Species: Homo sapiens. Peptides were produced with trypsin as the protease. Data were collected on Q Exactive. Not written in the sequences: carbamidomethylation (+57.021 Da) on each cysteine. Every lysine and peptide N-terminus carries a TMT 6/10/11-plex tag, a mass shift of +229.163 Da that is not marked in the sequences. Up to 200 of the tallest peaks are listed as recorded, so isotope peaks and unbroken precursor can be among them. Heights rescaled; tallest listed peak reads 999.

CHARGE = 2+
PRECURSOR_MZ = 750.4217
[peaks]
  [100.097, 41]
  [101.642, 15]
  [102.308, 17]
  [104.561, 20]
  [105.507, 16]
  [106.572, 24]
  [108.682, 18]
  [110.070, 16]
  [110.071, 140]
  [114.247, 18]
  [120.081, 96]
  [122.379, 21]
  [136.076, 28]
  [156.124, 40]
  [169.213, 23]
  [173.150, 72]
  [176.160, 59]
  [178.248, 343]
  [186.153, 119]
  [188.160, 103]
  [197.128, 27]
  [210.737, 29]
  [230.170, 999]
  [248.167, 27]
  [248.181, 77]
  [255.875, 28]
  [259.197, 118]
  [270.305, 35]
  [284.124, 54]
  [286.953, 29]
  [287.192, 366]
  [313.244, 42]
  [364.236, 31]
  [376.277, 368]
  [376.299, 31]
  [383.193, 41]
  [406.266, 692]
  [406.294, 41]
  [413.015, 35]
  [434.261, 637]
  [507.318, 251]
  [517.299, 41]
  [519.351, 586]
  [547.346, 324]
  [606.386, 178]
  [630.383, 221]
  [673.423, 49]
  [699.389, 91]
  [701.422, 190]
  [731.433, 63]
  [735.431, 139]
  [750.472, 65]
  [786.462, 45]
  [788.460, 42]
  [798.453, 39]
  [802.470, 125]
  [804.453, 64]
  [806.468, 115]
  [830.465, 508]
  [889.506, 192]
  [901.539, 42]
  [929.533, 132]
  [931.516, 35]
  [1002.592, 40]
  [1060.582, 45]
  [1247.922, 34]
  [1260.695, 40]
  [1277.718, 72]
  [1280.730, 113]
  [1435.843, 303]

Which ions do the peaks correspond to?
- imm F, 120.081
- intact tag, 230.170
- a1, 259.197
- b1, 287.192
- y1, 376.277
- a2, 406.266
- b2, 434.261
- y2, 507.318
- a3, 519.351
- b3, 547.346
- y3, 606.386
- b4-CH4SO, 630.383
- b5-CH4SO, 701.422
- y4, 735.431
- y5-H2O, 788.460
- y5, 806.468
- b6-CH4SO, 830.465
- y6-CH4SO, 889.506
- b7-CH4SO, 929.533
- y7-CH4SO, 1002.592

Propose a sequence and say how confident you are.
#1 GFIM(ox)AEVMK	99%

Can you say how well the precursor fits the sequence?
The m/z calculates to 750.4219, so the error is -0.3 ppm.

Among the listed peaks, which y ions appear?
y1, y2, y3, y4 and y5.